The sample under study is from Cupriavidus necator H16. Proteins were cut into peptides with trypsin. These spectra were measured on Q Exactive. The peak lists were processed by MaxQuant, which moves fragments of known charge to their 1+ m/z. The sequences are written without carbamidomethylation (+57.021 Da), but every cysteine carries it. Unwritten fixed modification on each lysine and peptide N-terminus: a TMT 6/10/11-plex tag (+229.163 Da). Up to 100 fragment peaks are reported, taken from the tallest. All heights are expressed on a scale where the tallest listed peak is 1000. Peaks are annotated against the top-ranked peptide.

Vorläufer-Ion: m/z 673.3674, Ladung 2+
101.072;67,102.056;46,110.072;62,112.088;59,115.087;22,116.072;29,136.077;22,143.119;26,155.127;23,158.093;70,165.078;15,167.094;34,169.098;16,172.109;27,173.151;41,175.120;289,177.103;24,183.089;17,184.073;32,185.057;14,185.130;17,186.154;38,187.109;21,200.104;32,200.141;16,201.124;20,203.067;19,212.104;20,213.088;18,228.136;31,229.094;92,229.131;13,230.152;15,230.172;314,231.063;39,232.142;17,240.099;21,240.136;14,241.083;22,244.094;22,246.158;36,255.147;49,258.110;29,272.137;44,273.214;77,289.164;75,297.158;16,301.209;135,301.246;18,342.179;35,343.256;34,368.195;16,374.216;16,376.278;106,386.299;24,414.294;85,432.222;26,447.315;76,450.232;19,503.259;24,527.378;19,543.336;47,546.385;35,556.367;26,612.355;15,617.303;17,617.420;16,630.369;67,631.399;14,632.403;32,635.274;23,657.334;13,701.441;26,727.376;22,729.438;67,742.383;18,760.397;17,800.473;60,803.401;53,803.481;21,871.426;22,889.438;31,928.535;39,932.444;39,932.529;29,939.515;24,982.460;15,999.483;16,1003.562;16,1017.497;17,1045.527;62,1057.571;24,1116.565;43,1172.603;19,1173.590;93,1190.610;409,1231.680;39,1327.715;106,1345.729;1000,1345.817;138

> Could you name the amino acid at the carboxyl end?
Arginine (R).

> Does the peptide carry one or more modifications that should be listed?
Yes, as follows: deamidation on Q8.

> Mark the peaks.
- precursor+, 1345.729
- intact tag, 230.172
- y1+, 175.120
- b1+, 301.209
- b2+, 414.294
- a1+, 273.214
- y2+, 289.164
- y1-NH3+, 158.093
- b4+, 630.369
- b5+, 729.438
- immonium Q, 101.072
- y9+, 1045.527
- b6+, 800.473
- immonium R-NH3, 112.088
- y7+, 803.401
- b3+, 543.336
- immonium E, 102.056
- y2-NH3+, 272.137
- b7+, 928.535
- y8+, 932.444
- a5+, 701.441
- a2+, 386.299
- b8+, 1057.571
- y5+, 617.303
- b4-H2O+, 612.355

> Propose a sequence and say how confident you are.
  AIESVAQQ(deam)NR - 95%